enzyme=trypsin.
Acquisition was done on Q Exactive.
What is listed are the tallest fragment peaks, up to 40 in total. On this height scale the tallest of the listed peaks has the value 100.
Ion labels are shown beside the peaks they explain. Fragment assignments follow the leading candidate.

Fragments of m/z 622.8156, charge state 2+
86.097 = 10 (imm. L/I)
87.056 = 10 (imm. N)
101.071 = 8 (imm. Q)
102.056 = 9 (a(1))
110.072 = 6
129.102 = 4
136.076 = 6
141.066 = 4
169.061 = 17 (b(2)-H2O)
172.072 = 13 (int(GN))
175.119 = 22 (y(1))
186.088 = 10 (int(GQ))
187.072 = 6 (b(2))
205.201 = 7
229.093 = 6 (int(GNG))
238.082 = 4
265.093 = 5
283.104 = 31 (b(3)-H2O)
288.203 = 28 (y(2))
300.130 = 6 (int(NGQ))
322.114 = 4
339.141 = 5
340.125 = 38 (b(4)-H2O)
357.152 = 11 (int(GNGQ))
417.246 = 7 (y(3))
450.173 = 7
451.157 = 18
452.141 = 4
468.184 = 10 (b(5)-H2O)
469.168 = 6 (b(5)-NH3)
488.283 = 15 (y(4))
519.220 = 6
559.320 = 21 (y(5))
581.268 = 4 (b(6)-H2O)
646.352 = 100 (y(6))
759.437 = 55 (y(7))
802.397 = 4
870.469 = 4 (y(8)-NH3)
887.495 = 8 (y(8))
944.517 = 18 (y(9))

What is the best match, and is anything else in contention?
EGNGQISAAELR
ID confidence: very high
Other candidates: nothing close

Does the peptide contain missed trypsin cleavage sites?
Zero missed sites.

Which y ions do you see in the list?
y1, y2, y3, y4, y5, y6, y7, y8 and y9.

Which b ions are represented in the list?
b2.

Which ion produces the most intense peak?
m/z 646.352 is y(6): the last 6 residues (SAAELR), charge 1+.